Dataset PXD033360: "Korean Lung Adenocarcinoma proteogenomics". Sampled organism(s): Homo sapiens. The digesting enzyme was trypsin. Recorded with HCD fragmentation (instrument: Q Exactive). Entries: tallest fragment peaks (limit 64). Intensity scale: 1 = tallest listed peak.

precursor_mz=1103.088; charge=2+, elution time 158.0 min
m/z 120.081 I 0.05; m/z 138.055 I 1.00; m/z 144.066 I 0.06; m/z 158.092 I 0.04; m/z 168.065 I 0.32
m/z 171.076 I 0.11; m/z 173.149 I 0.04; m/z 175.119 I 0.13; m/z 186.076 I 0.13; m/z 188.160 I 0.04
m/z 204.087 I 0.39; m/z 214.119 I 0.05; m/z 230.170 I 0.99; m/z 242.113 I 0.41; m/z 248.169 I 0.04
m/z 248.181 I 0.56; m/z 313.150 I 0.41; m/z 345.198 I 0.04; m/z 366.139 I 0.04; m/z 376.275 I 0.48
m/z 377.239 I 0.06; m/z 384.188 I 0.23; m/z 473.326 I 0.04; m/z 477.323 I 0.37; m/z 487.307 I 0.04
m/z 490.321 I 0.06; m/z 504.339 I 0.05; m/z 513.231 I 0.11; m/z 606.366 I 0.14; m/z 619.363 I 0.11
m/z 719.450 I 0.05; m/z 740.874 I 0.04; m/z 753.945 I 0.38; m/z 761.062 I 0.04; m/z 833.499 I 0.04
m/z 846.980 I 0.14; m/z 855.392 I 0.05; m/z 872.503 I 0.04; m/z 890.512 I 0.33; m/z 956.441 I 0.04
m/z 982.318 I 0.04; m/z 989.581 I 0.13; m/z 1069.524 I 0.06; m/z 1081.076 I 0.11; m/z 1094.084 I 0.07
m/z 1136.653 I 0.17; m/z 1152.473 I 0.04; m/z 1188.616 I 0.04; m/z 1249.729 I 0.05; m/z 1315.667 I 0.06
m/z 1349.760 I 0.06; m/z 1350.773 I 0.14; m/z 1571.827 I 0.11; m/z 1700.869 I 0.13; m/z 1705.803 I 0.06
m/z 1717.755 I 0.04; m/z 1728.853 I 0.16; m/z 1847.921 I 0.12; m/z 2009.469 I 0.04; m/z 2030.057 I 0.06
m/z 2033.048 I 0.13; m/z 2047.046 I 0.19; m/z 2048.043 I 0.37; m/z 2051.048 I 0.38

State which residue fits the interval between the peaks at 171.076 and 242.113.
A difference of 71.037 is observed; it matches alanine (A), residue mass 71.037.

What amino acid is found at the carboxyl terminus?
Lysine [K].

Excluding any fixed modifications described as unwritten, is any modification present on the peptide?
Yes, it bears acetylation on the N-terminus and a TMT 6/10/11-plex tag on K19.

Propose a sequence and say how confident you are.
[Acetyl]-GAAAAEADRTLFVGNLETK[TMT6plex] [99%]

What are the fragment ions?
- 376.28: y(1)
- 477.32: y(2)
- 606.37: y(3)
- 719.45: y(4)
- 833.50: y(5)
- 890.51: y(6)
- 989.58: y(7)
- 1136.65: y(8)
- 1249.73: y(9)
- 1350.77: y(10)
- 753.95: y(11)++
- 846.98: y(13)++
- 171.08: b(2)
- 242.11: b(3)
- 313.15: b(4)
- 384.19: b(5)
- 513.23: b(6)
- 855.39: b(9)
- 956.44: b(10)
- 1069.52: b(11)
- 1315.67: b(13)
- 1728.85: b(17)
- 872.50: y(6)-H2O
- 214.12: a(3)
- 1700.87: a(17)
- 1094.08: prec-H2O++
- 120.08: F immonium
- 230.17: cleaved tag

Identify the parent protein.
RNA-binding protein 7 (RBM7, Q9Y580), residues 2 to 20.

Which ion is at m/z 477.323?
The m/z 477.323 peak is y(2), meaning the last 2 residues (TK), charge 1+.

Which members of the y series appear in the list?
y1, y2, y3, y4, y5, y6, y7, y8, y9, y10, y11 and y13.

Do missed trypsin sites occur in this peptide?
1 altogether: after R9.